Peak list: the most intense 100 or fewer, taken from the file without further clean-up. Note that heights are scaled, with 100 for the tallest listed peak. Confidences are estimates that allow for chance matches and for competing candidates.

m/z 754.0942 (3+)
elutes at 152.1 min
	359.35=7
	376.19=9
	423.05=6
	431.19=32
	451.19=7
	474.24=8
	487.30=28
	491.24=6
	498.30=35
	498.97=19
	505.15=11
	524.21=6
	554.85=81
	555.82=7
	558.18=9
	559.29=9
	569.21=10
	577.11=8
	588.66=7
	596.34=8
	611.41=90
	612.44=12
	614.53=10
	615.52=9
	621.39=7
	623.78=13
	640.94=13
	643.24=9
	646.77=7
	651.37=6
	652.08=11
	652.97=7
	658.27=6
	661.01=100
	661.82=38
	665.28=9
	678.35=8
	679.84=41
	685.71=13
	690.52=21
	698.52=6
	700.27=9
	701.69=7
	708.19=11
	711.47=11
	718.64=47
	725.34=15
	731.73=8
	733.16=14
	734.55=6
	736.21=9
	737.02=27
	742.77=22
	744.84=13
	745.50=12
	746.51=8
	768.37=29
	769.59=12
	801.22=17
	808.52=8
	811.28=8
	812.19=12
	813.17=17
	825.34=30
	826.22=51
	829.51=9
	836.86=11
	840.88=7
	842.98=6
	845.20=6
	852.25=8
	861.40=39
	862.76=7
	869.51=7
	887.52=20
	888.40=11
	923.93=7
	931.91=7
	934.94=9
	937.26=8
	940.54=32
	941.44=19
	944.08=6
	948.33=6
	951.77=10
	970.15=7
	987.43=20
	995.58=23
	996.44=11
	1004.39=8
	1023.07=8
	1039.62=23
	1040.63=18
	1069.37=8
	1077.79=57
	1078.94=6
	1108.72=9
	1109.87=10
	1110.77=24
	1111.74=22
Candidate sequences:
- [TMT6plex]-APEPWGGALLVDGPLAGAALR	0.90
PTMs: a TMT 6/10/11-plex tag on the N-terminus
Theoretical neutral mass: 2259.2578 Da
Matched intensity: 35%
Neutral mass: 2259.261 Da
Stretches of unproven order: A1-A8, P14-A16, G17-A18, A19-R21
Fragment assignments: 359.35 (y3+), 487.30 (y5+), 554.85 (b9++), 577.11 (y12++), 596.34 (a4+), 611.41 (b10++), 661.01 (b11++), 718.64 (b12++), 768.37 (y8+), 808.52 (y9-NH3+), 842.98 (b15-H2O++), 887.52 (b16++), 940.54 (y10+), 941.44 (y10+ iso1), 951.77 (b18++), 995.58 (b8+), 996.44 (b8+ iso1), 1039.62 (y11+), 1040.63 (y11+ iso1)

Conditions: Organism of origin: Paratrimastix pyriformis. Conditions of this sample: material: cells; tmt channels: differential centrifugation subcellular fractions (LOPIT). The sample was digested using trypsin. Run on Orbitrap Fusion, fragmented with CID. MS2 resolution: low (0.5 m/z tolerance).